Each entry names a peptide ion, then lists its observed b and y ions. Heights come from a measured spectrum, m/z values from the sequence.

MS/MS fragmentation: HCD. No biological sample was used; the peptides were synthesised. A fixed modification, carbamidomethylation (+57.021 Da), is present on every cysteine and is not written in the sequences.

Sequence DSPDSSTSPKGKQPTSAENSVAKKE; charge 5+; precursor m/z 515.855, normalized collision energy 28
m/z 203.066 I 999 = b2 / m/z 475.287 I 703 = y4
m/z 630.825 I 606 = y12 2+ / m/z 148.060 I 348 = y1
m/z 721.041 I 299 = y21 3+ / m/z 759.384 I 260 = y22 3+
m/z 531.775 I 214 = y10 2+ / m/z 600.327 I 214 = y17 3+
m/z 600.946 I 209 = b18 3+ / m/z 420.886 I 177 = y12 3+
m/z 629.337 I 165 = y18 3+ / m/z 276.155 I 159 = y2
m/z 692.031 I 159 = y20 3+ / m/z 582.299 I 142 = y11 2+
m/z 574.356 I 95 = y5 / m/z 388.219 I 72 = y7 2+
m/z 287.682 I 57 = y5 2+

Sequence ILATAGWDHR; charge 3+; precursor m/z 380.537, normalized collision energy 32
m/z 175.119 I 999 = y1 / m/z 312.178 I 889 = y2
m/z 670.306 I 837 = y5 / m/z 741.343 I 638 = y6
m/z 427.205 I 376 = y3 / m/z 371.175 I 293 = y6 2+
m/z 335.656 I 277 = y5 2+ / m/z 613.284 I 275 = y4
m/z 227.175 I 270 = b2 / m/z 842.390 I 185 = y7
m/z 307.146 I 94 = y4 2+ / m/z 913.427 I 62 = y8
m/z 421.699 I 46 = y7 2+ / m/z 156.593 I 26 = y2 2+

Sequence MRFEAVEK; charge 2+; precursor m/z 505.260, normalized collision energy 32
m/z 734.365 I 999 = b6 / m/z 635.297 I 919 = b5
m/z 147.113 I 788 = y1 / m/z 863.408 I 779 = b7
m/z 276.155 I 357 = y2 / m/z 564.260 I 321 = b4
m/z 722.372 I 85 = y6 / m/z 446.261 I 80 = y4
m/z 288.149 I 74 = b2 / m/z 318.152 I 69 = b5 2+
m/z 375.224 I 59 = y3 / m/z 282.634 I 23 = b4 2+
m/z 435.217 I 20 = b3 / m/z 367.686 I 17 = b6 2+
m/z 575.304 I 15 = y5 / m/z 439.740 I 14 = y7 2+
m/z 878.473 I 8 = y7 / m/z 432.208 I 4 = b7 2+

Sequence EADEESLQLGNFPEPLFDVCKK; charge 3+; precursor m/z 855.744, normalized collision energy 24
m/z 775.887 I 999 = y13 2+ / m/z 996.517 I 997 = y17 2+
m/z 832.429 I 735 = y14 2+ / m/z 616.821 I 666 = y10 2+
m/z 896.459 I 620 = y15 2+ / m/z 1061.038 I 472 = y18 2+
m/z 1183.073 I 465 = y20 2+ / m/z 503.773 I 456 = y8 2+
m/z 1232.634 I 402 = y10 / m/z 953.001 I 390 = y16 2+
m/z 1006.539 I 297 = y8 / m/z 690.355 I 261 = y11 2+
m/z 1125.559 I 176 = y19 2+ / m/z 201.087 I 146 = b2
m/z 649.334 I 111 = y5 / m/z 747.376 I 107 = y12 2+
m/z 445.157 I 96 = b4 / m/z 574.199 I 91 = b5
m/z 796.402 I 86 = y6 / m/z 534.307 I 78 = y4
m/z 1015.458 I 78 = b9 / m/z 316.114 I 74 = b3
m/z 902.374 I 69 = b8 / m/z 774.315 I 67 = b7
m/z 435.238 I 59 = y3 / m/z 1333.591 I 58 = b12
m/z 398.705 I 53 = y6 2+ / m/z 661.231 I 48 = b6
m/z 1379.703 I 47 = y11 / m/z 1218.591 I 43 = y21 2+
m/z 1135.582 I 41 = y9 / m/z 1550.767 I 38 = y13
m/z 568.294 I 37 = y9 2+ / m/z 275.208 I 29 = y2
m/z 1186.522 I 29 = b11 / m/z 147.113 I 29 = y1
m/z 325.171 I 19 = y5 2+ / m/z 909.486 I 18 = y7
m/z 1559.686 I 15 = b14 / m/z 1072.479 I 15 = b10
m/z 1493.746 I 14 = y12 / m/z 455.247 I 10 = y7 2+
m/z 1663.851 I 9 = y14

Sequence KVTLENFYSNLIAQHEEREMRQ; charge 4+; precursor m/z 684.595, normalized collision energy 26
m/z 713.846 I 999 = y11 2+ / m/z 657.304 I 968 = y10 2+
m/z 147.076 I 898 = y1 / m/z 870.926 I 624 = y14 2+
m/z 832.456 I 454 = b7 / m/z 827.410 I 283 = y13 2+
m/z 770.388 I 283 = y12 2+ / m/z 952.458 I 216 = y15 2+
m/z 476.233 I 154 = y11 3+ / m/z 635.307 I 101 = y15 3+
m/z 863.767 I 100 = b21 3+ / m/z 580.953 I 90 = y14 3+
m/z 621.786 I 86 = y9 2+ / m/z 1196.595 I 84 = b10
m/z 557.757 I 70 = y8 2+ / m/z 995.520 I 67 = b8
m/z 944.484 I 66 = b16 2+ / m/z 551.942 I 62 = y13 3+
m/z 836.736 I 61 = y20 3+ / m/z 1083.013 I 56 = y17 2+
m/z 598.801 I 55 = b10 2+ / m/z 1147.535 I 53 = y18 2+
m/z 228.171 I 42 = b2 / m/z 416.732 I 41 = b7 2+
m/z 513.928 I 38 = y12 3+

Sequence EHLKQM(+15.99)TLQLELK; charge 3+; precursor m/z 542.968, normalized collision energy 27
m/z 680.897 I 999 = y11 2+ / m/z 260.197 I 550 = y2
m/z 624.355 I 521 = y10 2+ / m/z 630.382 I 453 = y5
m/z 267.109 I 405 = b2 / m/z 743.466 I 256 = y6
m/z 147.113 I 240 = y1 / m/z 502.324 I 198 = y4
m/z 684.353 I 195 = b11 2+ / m/z 844.514 I 178 = y7
m/z 619.832 I 125 = b10 2+ / m/z 380.193 I 109 = b3
m/z 563.290 I 90 = b9 2+ / m/z 389.239 I 77 = y3
m/z 442.718 I 72 = b7 2+ / m/z 499.260 I 69 = b8 2+
m/z 560.308 I 66 = y9 2+ / m/z 1119.608 I 44 = y9
m/z 508.288 I 43 = b4 / m/z 392.195 I 42 = b6 2+
m/z 372.237 I 39 = y6 2+ / m/z 991.549 I 38 = y8
m/z 749.427 I 23 = y12 2+ / m/z 740.895 I 20 = b12 2+
m/z 783.382 I 16 = b6 / m/z 636.346 I 15 = b5
m/z 315.695 I 11 = y5 2+

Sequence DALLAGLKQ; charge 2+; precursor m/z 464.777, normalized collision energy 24
m/z 516.314 I 999 = y5 / m/z 300.155 I 904 = b3
m/z 629.398 I 714 = y6 / m/z 445.277 I 485 = y4
m/z 187.071 I 359 = b2 / m/z 413.239 I 320 = b4
m/z 742.482 I 191 = y7 / m/z 484.277 I 177 = b5
m/z 654.382 I 174 = b7 / m/z 371.745 I 160 = y7 2+
m/z 147.076 I 156 = y1 / m/z 275.171 I 153 = y2
m/z 541.298 I 108 = b6 / m/z 391.742 I 41 = b8 2+
m/z 782.477 I 40 = b8 / m/z 388.255 I 40 = y3
m/z 315.203 I 34 = y6 2+

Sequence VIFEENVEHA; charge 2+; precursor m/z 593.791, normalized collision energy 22
m/z 974.421 I 999 = y8 / m/z 213.160 I 444 = b2
m/z 487.714 I 395 = y8 2+ / m/z 827.353 I 183 = y7
m/z 698.310 I 133 = y6 / m/z 544.256 I 66 = y9 2+
m/z 569.268 I 57 = y5 / m/z 360.228 I 57 = b3
m/z 489.271 I 37 = b4 / m/z 1087.505 I 35 = y9
m/z 356.156 I 30 = y3 / m/z 227.114 I 23 = y2
m/z 455.225 I 23 = y4 / m/z 618.313 I 20 = b5
m/z 549.267 I 19 = b9 2+ / m/z 831.425 I 11 = b7
m/z 732.356 I 8 = b6 / m/z 960.467 I 7 = b8

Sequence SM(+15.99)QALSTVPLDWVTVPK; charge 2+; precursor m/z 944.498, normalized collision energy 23
m/z 1054.593 I 999 = y9 / m/z 244.166 I 492 = y2
m/z 1341.741 I 416 = y12 / m/z 547.254 I 361 = b5
m/z 434.170 I 341 = b4 / m/z 834.403 I 216 = b8
m/z 1254.709 I 196 = y11 / m/z 1153.662 I 195 = y10
m/z 1454.825 I 159 = y13 / m/z 363.133 I 132 = b3
m/z 634.286 I 119 = b6 / m/z 444.282 I 73 = y4
m/z 827.464 I 67 = y15 2+ / m/z 735.334 I 64 = b7
m/z 235.075 I 62 = b2 / m/z 1644.830 I 60 = b15
m/z 1525.862 I 55 = y14 / m/z 343.234 I 42 = y3
m/z 729.429 I 39 = y6 / m/z 543.350 I 29 = y5
m/z 844.456 I 23 = y7 / m/z 1444.714 I 18 = b13
m/z 1653.921 I 16 = y15 / m/z 957.540 I 12 = y8
m/z 1545.762 I 10 = b14 / m/z 1159.566 I 9 = b11
m/z 1044.539 I 8 = b10 / m/z 147.113 I 8 = y1
m/z 1345.646 I 7 = b12

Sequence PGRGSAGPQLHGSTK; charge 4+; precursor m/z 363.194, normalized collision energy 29
m/z 583.295 I 999 = b7 / m/z 392.214 I 620 = y4
m/z 529.273 I 470 = y5 / m/z 404.707 I 423 = b9 2+
m/z 292.151 I 411 = b7 2+ / m/z 147.113 I 290 = y1
m/z 265.140 I 267 = y5 2+ / m/z 808.406 I 235 = b9
m/z 642.357 I 216 = y6 / m/z 451.573 I 215 = y14 3+
m/z 340.677 I 198 = b8 2+ / m/z 526.273 I 174 = b6
m/z 248.160 I 155 = y2 / m/z 372.528 I 126 = b12 3+
m/z 335.193 I 124 = y3 / m/z 353.521 I 123 = b11 3+
m/z 434.238 I 122 = y8 2+ / m/z 455.236 I 112 = b5
m/z 155.081 I 103 = b2 / m/z 401.539 I 72 = b13 3+
m/z 228.122 I 71 = b5 2+ / m/z 263.640 I 65 = b6 2+
m/z 462.749 I 63 = y9 2+ / m/z 558.289 I 62 = b12 2+
m/z 770.416 I 60 = y7 / m/z 461.249 I 50 = b10 2+
m/z 921.490 I 46 = b10 / m/z 289.828 I 45 = y8 3+
m/z 311.183 I 42 = b3 / m/z 368.204 I 40 = b4
m/z 321.682 I 32 = y6 2+ / m/z 529.778 I 20 = b11 2+
m/z 601.805 I 18 = b13 2+ / m/z 184.606 I 17 = b4 2+
m/z 867.468 I 11 = y8

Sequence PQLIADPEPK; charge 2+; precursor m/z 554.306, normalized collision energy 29
m/z 470.261 I 999 = y4 / m/z 244.166 I 760 = y2
m/z 226.119 I 705 = b2 / m/z 882.493 I 549 = y8
m/z 339.203 I 401 = b3 / m/z 638.351 I 345 = b6
m/z 769.409 I 260 = y7 / m/z 656.325 I 174 = y6
m/z 452.287 I 120 = b4 / m/z 1010.552 I 75 = y9
m/z 864.446 I 73 = b8 / m/z 585.288 I 50 = y5
m/z 523.324 I 39 = b5 / m/z 147.113 I 22 = y1
m/z 373.208 I 17 = y3 / m/z 505.779 I 11 = y9 2+
m/z 385.208 I 5 = y7 2+

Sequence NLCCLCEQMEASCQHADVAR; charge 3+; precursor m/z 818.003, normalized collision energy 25
m/z 1112.937 I 999 = y18 2+ / m/z 1032.921 I 726 = y17 2+
m/z 896.364 I 614 = y15 2+ / m/z 952.906 I 367 = y16 2+
m/z 816.349 I 209 = y14 2+ / m/z 228.134 I 188 = b2
m/z 388.165 I 165 = b3 / m/z 687.798 I 127 = y12 2+
m/z 751.827 I 124 = y13 2+ / m/z 557.757 I 78 = y10 2+
m/z 622.278 I 72 = y11 2+ / m/z 522.238 I 71 = y9 2+
m/z 1043.469 I 70 = y9 / m/z 661.280 I 64 = b5
m/z 1114.506 I 46 = y10 / m/z 548.196 I 45 = b4
m/z 668.347 I 43 = y6 / m/z 1243.548 I 38 = y11
m/z 531.289 I 35 = y5 / m/z 345.224 I 35 = y3
m/z 175.119 I 34 = y1 / m/z 478.722 I 31 = y8 2+
m/z 796.406 I 19 = y7 / m/z 956.437 I 18 = y8
m/z 460.251 I 18 = y4 / m/z 1374.589 I 15 = y12
m/z 1103.926 I 14 = b18 2+ / m/z 1078.411 I 12 = b8
m/z 246.156 I 10 = y2

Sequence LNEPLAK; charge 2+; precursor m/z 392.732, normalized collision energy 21
m/z 671.372 I 999 = y6 / m/z 557.329 I 748 = y5
m/z 147.113 I 637 = y1 / m/z 228.134 I 580 = b2
m/z 428.287 I 389 = y4 / m/z 218.150 I 146 = y2